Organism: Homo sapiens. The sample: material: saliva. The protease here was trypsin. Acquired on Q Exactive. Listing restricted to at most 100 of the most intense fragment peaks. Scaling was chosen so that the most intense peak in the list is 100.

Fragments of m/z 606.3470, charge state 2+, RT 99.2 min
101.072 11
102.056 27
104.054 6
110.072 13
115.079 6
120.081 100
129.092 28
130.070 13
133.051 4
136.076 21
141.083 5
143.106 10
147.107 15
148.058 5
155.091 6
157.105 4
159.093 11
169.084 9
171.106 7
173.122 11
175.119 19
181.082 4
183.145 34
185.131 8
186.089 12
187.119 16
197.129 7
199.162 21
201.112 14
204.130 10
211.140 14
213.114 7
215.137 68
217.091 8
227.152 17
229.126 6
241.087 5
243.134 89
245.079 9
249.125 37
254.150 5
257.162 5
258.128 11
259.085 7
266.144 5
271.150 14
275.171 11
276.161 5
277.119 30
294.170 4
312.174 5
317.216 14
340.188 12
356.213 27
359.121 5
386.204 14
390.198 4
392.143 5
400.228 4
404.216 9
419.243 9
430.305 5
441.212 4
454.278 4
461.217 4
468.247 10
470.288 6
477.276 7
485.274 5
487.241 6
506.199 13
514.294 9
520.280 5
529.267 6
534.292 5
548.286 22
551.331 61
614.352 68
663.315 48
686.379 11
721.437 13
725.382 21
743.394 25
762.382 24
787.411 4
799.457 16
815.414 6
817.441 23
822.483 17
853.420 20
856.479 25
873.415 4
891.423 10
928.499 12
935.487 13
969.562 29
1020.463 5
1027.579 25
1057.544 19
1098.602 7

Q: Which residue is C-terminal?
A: K, lysine.

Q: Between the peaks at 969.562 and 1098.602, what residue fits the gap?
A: The gap comes to 129.040. The residue that fits is glutamate (E), residue mass 129.043.

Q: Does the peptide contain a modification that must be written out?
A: No.

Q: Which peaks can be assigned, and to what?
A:
b2	243.134
y5	614.352
a2	215.137
y8	969.562
imm(E)	102.056
y6	743.394
y7	856.479
y6-18	725.382
y3-18	386.204
int. LEP	340.188
imm(Q)	101.072
y2	275.171
int. PIEQ	468.247
y3	404.216
y9	1098.602
y2-18	257.162

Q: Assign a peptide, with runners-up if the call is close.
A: LELLEPIEQK
Estimated confidence: 99%

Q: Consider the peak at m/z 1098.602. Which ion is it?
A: The peak at m/z 1098.602 is assigned to y9, which represents the last 9 residues (ELLEPIEQK), charge 1+.